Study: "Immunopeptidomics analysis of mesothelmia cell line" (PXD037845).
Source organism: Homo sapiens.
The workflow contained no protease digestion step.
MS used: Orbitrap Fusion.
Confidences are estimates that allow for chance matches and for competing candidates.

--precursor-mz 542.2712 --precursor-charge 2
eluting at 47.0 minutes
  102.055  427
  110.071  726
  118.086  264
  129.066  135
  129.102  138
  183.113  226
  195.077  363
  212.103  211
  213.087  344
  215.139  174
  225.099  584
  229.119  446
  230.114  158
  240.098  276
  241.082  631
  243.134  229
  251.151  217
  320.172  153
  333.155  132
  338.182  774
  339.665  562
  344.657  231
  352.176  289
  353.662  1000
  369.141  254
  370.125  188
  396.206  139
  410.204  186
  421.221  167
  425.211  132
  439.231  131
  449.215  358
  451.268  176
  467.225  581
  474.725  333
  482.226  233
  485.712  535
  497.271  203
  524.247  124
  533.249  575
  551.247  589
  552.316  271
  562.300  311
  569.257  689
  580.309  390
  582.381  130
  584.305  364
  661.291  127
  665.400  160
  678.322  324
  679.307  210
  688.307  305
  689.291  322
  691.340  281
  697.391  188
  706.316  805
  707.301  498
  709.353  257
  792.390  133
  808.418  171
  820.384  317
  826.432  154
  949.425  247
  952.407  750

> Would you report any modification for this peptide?
No.

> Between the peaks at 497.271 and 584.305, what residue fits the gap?
Taking the difference yields 87.034, in agreement with serine (S), residue mass 87.032.

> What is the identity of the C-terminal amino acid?
Valine, V.

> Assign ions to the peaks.
m/z 118.09: y1 +V
m/z 497.27: y4 +HLE
m/z 584.31: y5 +S
m/z 697.39: y6 +L
m/z 826.43: y7 +E
m/z 229.12: y2-H2O
m/z 808.42: y7-H2O
m/z 240.10: b2-H2O
m/z 241.08: b2-NH3
m/z 369.14: b3-H2O
m/z 370.13: b3-NH3
m/z 482.23: b4-H2O
m/z 569.26: b5-H2O
m/z 706.32: b6-H2O
m/z 707.30: b6-NH3
m/z 353.66: b6-H2O++
m/z 820.38: b7-NH3
m/z 410.20: b7-H2O++
m/z 949.43: b8-NH3
m/z 474.73: b8-H2O++
m/z 230.11: a2
m/z 320.17: int(LSH-H2O)
m/z 338.18: int(LSH)
m/z 451.27: int(LSHL)
m/z 467.23: int(ELSH)
m/z 102.06: imm. E
m/z 110.07: imm. H

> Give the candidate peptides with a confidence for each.
QEELSHLEV (prob. 0.99)